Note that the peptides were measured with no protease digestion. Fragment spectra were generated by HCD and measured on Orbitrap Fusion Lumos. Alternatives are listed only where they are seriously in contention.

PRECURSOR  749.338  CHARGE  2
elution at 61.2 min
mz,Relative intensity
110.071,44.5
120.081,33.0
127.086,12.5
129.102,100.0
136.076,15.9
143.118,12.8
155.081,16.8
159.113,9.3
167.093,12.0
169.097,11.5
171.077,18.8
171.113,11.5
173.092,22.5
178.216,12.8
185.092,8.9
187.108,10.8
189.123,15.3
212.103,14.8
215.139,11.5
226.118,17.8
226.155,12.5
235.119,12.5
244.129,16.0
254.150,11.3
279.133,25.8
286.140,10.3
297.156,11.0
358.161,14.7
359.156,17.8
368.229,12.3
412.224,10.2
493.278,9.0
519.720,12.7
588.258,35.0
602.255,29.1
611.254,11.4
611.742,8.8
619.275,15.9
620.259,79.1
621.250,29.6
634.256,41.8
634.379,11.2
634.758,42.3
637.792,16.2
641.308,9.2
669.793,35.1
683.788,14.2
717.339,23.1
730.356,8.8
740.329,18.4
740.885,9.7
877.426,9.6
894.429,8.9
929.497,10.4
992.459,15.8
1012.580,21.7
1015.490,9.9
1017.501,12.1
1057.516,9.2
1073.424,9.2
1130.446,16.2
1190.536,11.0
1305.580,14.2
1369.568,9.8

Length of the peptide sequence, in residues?
The peptide is 13 residues long.

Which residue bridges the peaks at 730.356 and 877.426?
The separation is 147.070, consistent with phenylalanine (F) at residue mass 147.068.

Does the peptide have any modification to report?
Yes, modified as follows: oxidation on M9.

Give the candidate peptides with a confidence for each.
{"KDDFDFGTM[Oxidation]GHVI": "99%"}

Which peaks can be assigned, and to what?
y3 +HVI	368.23
y7	730.36
y8 +F	877.43
y9 +D	992.46
y12 +DDF	1369.57
b2 +KD	244.13
b3 +D	359.16
b5 +FD	621.25
b9	1073.42
b10 +G	1130.45
b11^2 +H	634.26
b12^2 +V	683.79
y12-CH4SO	1305.58
b2-H2O	226.12
precursor-CH4SO^2	717.34
precursor-H2O^2	740.33
Imm-H	110.07
Imm-F	120.08
b11^2 M+1	634.76

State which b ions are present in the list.
b2, b3, b5, b9, b10, b11 and b12.

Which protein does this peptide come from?
NAD(P) transhydrogenase, mitochondrial (NNT, Q13423), residues 411 to 423.

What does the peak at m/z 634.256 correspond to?
That's b11^2 at m/z 634.256, in other words the first 11 residues (KDDFDFGTMGH), charge 2+.